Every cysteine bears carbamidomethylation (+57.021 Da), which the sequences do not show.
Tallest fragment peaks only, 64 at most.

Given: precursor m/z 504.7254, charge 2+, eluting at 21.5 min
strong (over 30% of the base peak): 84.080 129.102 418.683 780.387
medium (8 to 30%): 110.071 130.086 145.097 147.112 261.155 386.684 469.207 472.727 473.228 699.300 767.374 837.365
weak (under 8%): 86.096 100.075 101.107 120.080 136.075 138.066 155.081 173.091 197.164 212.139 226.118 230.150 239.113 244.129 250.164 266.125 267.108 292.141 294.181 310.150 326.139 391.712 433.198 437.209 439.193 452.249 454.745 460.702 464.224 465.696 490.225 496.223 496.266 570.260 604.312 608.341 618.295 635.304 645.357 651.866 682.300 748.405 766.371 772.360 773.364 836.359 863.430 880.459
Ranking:
#1 ATHEEM(ox)FK | 0.99
Mods: oxidation on M6
Chemical formula: C43H65N11O15S
Calculated monoisotopic mass: 1007.4382 Da
Explained intensity: 60%
Fragment matches: 129.102 is y_1-18, 418.683 is y_6^2+, 84.080 is imm. K-17, 110.071 is imm. H, 386.684 is y_6-64^2+, 699.300 is y_5, 147.112 is y_1, 130.086 is y_1-17, 472.727 is p-64^2+, 145.097 is a_2, 469.207 is y_7^2+, 635.304 is y_5-64, 836.359 is y_6, 173.091 is b_2, 570.260 is y_4, 120.080 is imm. F, 772.360 is y_6-64, 437.209 is y_7-64^2+, 310.150 is b_3, 294.181 is y_2, 292.141 is b_3-18, 155.081 is b_2-18, 439.193 is b_4, 101.107 is imm. K
Probably co-isolated: TKGDGVSFAK, charge 2, m/z 505.27; its peaks: 230.150 is b_2, 452.249 is y_4, 608.341 is y_6, 780.387 is y_8, 863.430 is b_9

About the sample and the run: The sample was taken from Prevotella intermedia ATCC 25611 = DSM 20706. Sample conditions: strain: ATCC 25611. The sample was digested using trypsin. MS used: Orbitrap Fusion Lumos.